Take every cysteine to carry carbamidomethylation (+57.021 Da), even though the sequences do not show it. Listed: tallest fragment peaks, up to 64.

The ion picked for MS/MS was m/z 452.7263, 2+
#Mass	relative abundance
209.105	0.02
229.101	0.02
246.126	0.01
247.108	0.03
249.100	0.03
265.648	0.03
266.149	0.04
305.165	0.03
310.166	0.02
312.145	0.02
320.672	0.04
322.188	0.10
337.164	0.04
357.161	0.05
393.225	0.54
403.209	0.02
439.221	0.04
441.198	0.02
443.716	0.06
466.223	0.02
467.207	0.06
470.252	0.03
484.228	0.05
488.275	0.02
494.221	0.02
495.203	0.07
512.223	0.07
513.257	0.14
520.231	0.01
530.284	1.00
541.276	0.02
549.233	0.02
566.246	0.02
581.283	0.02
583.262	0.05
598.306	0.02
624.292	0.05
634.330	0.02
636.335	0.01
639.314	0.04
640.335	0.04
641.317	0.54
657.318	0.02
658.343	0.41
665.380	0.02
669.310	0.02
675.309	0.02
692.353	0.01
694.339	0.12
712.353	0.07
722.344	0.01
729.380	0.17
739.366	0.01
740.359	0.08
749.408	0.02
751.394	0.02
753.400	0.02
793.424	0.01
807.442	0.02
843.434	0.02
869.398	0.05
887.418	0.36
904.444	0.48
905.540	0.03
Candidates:
#1 [Formyl]-FAQHAFR, 80%
Neutral mass: 903.438 Da
Assignments: 209.105 internal-HA; 247.108 b2; 265.648 y4^2; 305.165 y2-NH3; 322.188 y2; 337.164 internal-AQH; 393.225 y3; 443.716 p-H2O^2; 484.228 a4; 495.203 b4-NH3; 512.223 b4; 513.257 y4-NH3; 530.284 y4; 583.262 b5; 641.317 y5-NH3; 658.343 y5; 712.353 y6-NH3; 729.380 y6; 904.444 p

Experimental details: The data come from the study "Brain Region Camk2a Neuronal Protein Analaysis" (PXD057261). This one is from Mus musculus. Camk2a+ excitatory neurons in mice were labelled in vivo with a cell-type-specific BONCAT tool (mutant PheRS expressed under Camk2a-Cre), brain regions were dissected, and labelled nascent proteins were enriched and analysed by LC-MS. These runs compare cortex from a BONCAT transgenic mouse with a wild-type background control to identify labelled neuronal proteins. Recorded for this sample: extract: BONCAT-labelled protein enrichment (DBCO beads). The protease used was trypsin. What were the spectra measured on? timsTOF Pro.